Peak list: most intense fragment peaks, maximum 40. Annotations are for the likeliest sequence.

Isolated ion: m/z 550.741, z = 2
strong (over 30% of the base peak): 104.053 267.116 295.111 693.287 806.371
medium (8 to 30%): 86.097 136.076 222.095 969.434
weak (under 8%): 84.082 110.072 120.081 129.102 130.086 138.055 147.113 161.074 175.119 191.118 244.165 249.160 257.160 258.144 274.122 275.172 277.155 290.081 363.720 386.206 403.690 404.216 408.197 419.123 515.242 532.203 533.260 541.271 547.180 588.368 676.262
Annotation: y1 147.113; y2 275.172; y3 404.216; y4 533.260; y5 693.287; y6 806.371; y6^2 403.690; y7 969.434; b2 295.111; b3 408.197; y1-18 129.102; y1-17 130.086; y2-18 257.160; y2-17 258.144; y3-18 386.206; y4-18 515.242; y5-17 676.262; a2 267.116; int(YI-28) 249.160; int(IC(cam)) 274.122; int(YI) 277.155; int(C(cam)E) 290.081; int(C(cam)EE) 419.123; int(IC(cam)EE) 532.203; int(C(cam)EEQ) 547.180; imm(K-17) 84.082; imm(L/I) 86.097; imm(M) 104.053; imm(Y) 136.076
Plausible peptides: {"MYIC(cam)EEQK": "99%"}
Explained intensity: 89%
Bond coverage: 7 of 7
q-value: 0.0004
From protein: Troponin I (PSYICH_LOCUS2233, A0A9P0G3I4)

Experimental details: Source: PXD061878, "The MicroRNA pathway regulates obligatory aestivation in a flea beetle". The sample under study is from Psylliodes chrysocephalus. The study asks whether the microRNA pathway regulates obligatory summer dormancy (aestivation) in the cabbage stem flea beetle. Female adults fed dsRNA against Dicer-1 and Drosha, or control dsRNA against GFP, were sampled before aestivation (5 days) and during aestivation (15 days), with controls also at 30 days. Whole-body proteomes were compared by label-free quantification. Conditions of this sample: material: whole body, adult females (pool of 4). Proteins were subjected to digestion with trypsin. MS/MS on Q Exactive, fragmentation by HCD.